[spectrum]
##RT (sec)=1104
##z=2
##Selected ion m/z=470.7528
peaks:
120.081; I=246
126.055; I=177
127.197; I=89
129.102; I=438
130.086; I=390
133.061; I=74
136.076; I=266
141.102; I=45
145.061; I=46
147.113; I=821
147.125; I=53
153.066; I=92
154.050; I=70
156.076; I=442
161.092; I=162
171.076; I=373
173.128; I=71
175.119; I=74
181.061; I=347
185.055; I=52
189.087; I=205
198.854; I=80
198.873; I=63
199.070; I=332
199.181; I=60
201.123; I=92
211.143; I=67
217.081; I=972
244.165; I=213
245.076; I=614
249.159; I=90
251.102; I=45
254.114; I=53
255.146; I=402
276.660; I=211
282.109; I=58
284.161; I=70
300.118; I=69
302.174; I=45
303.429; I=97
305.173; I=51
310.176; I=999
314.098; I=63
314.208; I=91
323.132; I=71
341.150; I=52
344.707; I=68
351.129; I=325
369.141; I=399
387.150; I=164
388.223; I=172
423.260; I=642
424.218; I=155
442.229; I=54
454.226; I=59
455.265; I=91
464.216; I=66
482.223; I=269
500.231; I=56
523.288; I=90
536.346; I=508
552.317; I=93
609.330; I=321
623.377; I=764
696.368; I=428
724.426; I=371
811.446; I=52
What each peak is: y1-H2O at 129.10, y1-NH3 at 130.09, imm Y at 136.08, y1 at 147.11, internal-SL-CO at 173.13, a2 at 189.09, b2-H2O at 199.07, internal-SL at 201.12, b2 at 217.08, b3-H2O at 300.12, y2 at 310.18, internal-SLL at 314.21, b4-H2O at 387.15, y3 at 423.26, b5-H2O at 500.23, y4 at 536.35, y5 at 623.38, y6 at 724.43
Candidate: DTTSLLYK
Certainty: 90%
PTMs: none
Calculated monoisotopic mass: 939.4913 Da
Explained intensity: 50%
Bond coverage: 6 of 7
Neutral mass: 939.491 Da
Residues whose order the peaks leave open: D1-T2

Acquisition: Proteins were cut into peptides with trypsin. The data were collected using HCD fragmentation.